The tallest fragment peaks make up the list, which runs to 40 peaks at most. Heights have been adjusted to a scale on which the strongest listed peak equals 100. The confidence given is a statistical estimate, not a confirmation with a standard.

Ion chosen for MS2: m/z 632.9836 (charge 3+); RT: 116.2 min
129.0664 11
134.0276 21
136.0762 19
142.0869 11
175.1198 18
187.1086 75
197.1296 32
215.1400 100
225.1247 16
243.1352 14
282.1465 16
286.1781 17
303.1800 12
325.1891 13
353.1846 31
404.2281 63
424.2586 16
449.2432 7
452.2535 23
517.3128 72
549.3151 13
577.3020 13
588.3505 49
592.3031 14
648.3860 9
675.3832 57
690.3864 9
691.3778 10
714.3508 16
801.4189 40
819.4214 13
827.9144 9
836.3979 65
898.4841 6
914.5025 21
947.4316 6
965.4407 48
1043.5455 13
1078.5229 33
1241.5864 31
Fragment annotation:
175.1198,y1
303.1800,y2
404.2281,y3
517.3128,y4
588.3505,y5
675.3832,y6
836.3979,y7
965.4407,y8
1078.5229,y9
1241.5864,y10
714.3508,y11++
827.9144,y14++
243.1352,b2
947.4316,y8-H2O
225.1247,b2-H2O
282.1465,b3-H2O
353.1846,b4-H2O
452.2535,b5-H2O
801.4189,b7-H2O
914.5025,b8-H2O
1043.5455,b9-H2O
215.1400,a2
129.0664,internal GA
286.1781,internal VK[Carboxymethyl]
449.2432,internal VK[Carboxymethyl]Y
592.3031,internal K[Carboxymethyl]YLE
136.0762,Y immonium
Peptide call: EIGAVK[Carboxymethyl]YLEC[Carboxymethyl]SALTQR (fair)
Observed mass: 1895.929 Da

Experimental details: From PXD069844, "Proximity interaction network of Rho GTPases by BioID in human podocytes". Origin (species): Homo sapiens. The protein sample was treated with trypsin for digestion. Source instrument: Orbitrap Fusion.